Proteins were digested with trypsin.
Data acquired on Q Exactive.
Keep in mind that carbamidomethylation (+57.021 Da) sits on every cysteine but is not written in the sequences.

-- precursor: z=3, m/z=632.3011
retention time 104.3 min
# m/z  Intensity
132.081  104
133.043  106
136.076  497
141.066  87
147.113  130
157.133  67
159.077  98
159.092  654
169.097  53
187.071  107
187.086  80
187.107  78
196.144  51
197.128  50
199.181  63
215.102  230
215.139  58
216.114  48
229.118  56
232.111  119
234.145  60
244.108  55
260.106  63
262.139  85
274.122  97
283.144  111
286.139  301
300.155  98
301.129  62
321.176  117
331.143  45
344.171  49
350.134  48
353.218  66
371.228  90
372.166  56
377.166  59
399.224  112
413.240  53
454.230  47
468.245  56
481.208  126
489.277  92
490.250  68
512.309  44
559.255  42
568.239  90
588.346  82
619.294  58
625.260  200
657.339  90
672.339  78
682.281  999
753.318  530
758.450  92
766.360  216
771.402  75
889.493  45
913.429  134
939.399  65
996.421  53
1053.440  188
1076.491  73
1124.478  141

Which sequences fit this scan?
VDAILCVAGGWAGGSCSSK
Certainty: probable, 90%

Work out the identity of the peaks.
133.043 immonium C(cam), 147.113 y1+, 159.077 internal DA-CO, 159.092 immonium W, 187.071 internal DA, 187.107 a2+, 215.102 b2+, 216.114 internal GW-CO, 232.111 internal CV-CO, 234.145 y2+, 244.108 internal GW, 260.106 internal CV, 274.122 internal LC, 286.139 b3+, 300.155 internal DAI, 301.129 internal GGW, 321.176 y3+, 331.143 internal CVA, 371.228 a4+, 372.166 internal AGGW, 377.166 y8++, 399.224 b4+, 413.240 internal DAIL, 481.208 y4+, 512.309 b5+, 568.239 y5+, 625.260 y6+, 672.339 b6+, 682.281 y7+, 753.318 y8+, 771.402 b7+, 939.399 y9+, 996.421 y10+, 1053.440 y11+, 1124.478 y12+

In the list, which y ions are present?
y1, y2, y3, y4, y5, y6, y7, y8, y9, y10, y11 and y12.